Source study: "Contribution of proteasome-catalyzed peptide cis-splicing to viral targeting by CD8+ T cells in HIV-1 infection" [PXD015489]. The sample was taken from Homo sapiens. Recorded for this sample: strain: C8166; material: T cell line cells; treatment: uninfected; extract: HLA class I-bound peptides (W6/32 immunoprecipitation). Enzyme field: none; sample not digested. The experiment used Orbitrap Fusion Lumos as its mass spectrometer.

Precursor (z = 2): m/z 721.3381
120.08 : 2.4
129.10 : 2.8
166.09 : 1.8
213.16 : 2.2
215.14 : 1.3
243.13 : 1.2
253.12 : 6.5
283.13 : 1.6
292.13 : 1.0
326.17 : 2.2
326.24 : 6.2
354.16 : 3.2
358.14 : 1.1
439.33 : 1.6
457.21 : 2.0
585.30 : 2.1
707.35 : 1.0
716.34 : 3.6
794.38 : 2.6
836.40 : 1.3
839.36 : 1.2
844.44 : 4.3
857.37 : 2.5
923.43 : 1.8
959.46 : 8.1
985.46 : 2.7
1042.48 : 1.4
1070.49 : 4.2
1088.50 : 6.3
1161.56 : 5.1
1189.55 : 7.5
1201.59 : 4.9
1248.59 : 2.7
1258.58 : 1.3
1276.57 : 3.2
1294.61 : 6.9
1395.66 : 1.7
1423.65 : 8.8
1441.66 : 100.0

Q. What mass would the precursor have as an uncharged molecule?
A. Evaluating 2 × (m/z − 1.00728) gives 1440.662 Da.

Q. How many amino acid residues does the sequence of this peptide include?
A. It contains 12 residues.

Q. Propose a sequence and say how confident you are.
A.
* [Gln->pyro-Glu]-QEIEDKMKGFSF (confident)

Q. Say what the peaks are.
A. 120.08: imm(F), 166.09: y1, 253.12: y2, 292.13: internal GFS, 326.17: a3, 354.16: b3, 457.21: y4, 585.30: y5, 716.34: y6, 839.36: b7-H2O, 844.44: y7, 857.37: b7, 959.46: y8, 985.46: b8, 1042.48: b9, 1070.49: y9-H2O, 1088.50: y9, 1161.56: a10, 1189.55: b10, 1201.59: y10, 1258.58: b11-H2O, 1441.66: parent

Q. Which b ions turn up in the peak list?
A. b3, b7, b8, b9 and b10.

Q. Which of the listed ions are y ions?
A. y1, y2, y4, y5, y6, y7, y8, y9 and y10.

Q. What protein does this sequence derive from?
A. Uncharacterized protein C8orf76 (C8orf76, Q96K31), residues 295 to 306 (shared; other genes: 1).